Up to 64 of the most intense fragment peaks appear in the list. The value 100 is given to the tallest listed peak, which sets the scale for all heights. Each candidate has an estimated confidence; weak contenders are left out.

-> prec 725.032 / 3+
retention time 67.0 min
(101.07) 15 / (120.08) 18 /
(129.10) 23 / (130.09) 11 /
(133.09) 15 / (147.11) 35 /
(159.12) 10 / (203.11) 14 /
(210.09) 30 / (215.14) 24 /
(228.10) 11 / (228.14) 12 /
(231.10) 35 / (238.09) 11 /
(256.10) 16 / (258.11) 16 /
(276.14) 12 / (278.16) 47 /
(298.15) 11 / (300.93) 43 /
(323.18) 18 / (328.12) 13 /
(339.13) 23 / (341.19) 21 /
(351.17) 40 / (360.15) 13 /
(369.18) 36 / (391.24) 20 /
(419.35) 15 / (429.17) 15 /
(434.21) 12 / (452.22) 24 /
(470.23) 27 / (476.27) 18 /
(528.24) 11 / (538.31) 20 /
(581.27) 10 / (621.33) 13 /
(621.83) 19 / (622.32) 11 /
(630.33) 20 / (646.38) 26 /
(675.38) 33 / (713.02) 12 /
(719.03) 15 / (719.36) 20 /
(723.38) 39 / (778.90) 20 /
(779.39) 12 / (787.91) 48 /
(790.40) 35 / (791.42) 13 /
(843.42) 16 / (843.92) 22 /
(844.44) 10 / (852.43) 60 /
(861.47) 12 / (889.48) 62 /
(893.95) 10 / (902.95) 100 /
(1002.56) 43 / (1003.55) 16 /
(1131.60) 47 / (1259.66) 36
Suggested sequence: N[Ammonia-loss]GTLTEESVQEIVDHFIMK - medium, 70%
Fragment assignments: 147.11 is y1 | 278.16 is y2 | 391.24 is y3 | 538.31 is y4 | 675.38 is y5 | 790.40 is y6 | 889.48 is y7 | 1002.56 is y8 | 1131.60 is y9 | 1259.66 is y10 | 630.33 is y10²⁺ | 723.38 is y12²⁺ | 787.91 is y13²⁺ | 852.43 is y14²⁺ | 902.95 is y15²⁺ | 256.10 is b3 | 369.18 is b4 | 470.23 is b5 | 129.10 is y1-H2O | 130.09 is y1-NH3 | 621.33 is y10-H2O²⁺ | 621.83 is y10-NH3²⁺ | 778.90 is y13-H2O²⁺ | 779.39 is y13-NH3²⁺ | 843.42 is y14-H2O²⁺ | 843.92 is y14-NH3²⁺ | 893.95 is y15-H2O²⁺ | 238.09 is b3-H2O | 351.17 is b4-H2O | 452.22 is b5-H2O | 581.27 is b6-H2O | 228.10 is a3 | 341.19 is a4 | 719.03 is parent-H2O³⁺ | 719.36 is parent-NH3³⁺ | 203.11 is internal TE-CO | 215.14 is internal TL | 228.14 is internal VQ | 231.10 is internal TE | 258.11 is internal QE | 360.15 is internal TEE | 101.07 is Imm-Q | 120.08 is Imm-F

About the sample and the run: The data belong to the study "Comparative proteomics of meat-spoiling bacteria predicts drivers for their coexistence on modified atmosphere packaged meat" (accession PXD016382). Conditions of this sample: material: bacterial cells; medium: meat simulation medium; time: exponential growth phase. enzyme=trypsin. Fragment spectra were generated by HCD and measured on Q Exactive HF-X.